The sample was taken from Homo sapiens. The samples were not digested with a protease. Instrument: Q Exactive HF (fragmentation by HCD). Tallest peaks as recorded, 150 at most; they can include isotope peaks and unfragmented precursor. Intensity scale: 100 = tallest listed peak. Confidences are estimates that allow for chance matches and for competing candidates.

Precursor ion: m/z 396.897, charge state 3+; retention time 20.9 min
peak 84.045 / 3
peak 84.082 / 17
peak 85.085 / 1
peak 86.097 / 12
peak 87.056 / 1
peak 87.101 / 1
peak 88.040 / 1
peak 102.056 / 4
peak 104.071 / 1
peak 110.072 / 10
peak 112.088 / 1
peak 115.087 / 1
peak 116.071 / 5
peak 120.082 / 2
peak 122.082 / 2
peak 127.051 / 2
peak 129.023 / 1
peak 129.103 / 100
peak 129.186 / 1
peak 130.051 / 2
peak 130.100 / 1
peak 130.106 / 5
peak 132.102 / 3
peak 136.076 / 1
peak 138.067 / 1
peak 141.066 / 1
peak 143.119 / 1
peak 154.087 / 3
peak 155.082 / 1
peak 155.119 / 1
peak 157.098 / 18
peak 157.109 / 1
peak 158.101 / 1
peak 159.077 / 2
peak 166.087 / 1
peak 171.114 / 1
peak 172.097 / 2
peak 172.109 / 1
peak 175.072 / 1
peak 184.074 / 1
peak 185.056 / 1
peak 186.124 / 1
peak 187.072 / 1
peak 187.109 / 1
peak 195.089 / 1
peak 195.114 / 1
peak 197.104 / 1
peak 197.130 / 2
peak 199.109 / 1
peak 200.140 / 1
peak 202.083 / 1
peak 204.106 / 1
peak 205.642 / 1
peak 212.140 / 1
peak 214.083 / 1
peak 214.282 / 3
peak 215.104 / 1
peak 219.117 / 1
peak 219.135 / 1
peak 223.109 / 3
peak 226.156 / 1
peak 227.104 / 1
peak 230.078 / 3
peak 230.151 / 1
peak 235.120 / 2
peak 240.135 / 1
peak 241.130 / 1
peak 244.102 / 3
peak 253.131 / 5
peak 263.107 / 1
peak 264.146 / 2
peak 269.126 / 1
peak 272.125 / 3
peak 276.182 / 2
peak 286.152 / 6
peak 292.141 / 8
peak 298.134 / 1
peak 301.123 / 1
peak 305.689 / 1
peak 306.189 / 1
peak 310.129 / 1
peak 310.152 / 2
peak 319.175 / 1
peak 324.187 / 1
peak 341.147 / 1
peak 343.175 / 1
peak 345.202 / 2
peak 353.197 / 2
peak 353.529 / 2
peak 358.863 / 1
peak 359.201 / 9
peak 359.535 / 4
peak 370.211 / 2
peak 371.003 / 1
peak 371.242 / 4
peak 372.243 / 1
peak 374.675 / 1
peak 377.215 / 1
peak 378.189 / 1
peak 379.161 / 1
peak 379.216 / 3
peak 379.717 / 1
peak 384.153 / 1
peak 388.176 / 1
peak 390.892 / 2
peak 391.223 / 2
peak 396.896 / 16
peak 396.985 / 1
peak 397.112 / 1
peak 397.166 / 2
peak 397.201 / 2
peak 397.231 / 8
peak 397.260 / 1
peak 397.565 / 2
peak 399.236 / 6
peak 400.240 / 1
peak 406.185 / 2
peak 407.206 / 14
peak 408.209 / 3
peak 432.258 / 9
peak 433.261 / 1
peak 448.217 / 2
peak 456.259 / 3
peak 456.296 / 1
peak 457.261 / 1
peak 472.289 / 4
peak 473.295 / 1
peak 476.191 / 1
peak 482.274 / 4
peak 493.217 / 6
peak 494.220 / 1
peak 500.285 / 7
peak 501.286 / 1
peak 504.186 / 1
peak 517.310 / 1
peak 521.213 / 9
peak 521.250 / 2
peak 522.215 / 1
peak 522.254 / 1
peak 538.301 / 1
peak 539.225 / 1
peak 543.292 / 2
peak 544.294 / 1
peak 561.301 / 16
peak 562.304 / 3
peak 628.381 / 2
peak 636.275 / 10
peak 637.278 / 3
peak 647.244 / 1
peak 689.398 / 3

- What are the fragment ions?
  imm(E-H2O) at 84.05, imm(K-NH3) at 84.08, imm(K-NH3) M+1 at 85.09, imm(L/I) at 86.10, imm(L/I) M+1 at 87.10, imm(E) at 102.06, imm(R-NH3) at 112.09, y1+ at 132.10, y2+ at 219.14, b2-NH3+ at 269.13, b2+ at 286.15, b5-H2O++ at 305.69, int EGR at 343.18, y6++ at 345.20, b6-H2O++ at 370.21, a3+ at 371.24, a3+ M+1 at 372.24, b6++ at 379.22, b6++ M+1 at 379.72, precursor-H2O+++ at 390.89, precursor-H2O+++ M+1 at 391.22, precursor+++ at 396.90, b3+ at 399.24, b3+ M+1 at 400.24, y4+ at 432.26, y4+ M+1 at 433.26, a4+ at 472.29, a4+ M+1 at 473.30, b4-H2O+ at 482.27, b4+ at 500.29, b4+ M+1 at 501.29, y5-H2O+ at 543.29, y5-H2O+ M+1 at 544.29, y5+ at 561.30, y5+ M+1 at 562.30, b5+ at 628.38, y6+ at 689.40

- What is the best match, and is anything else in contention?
  RELTKEGRSL (near certain)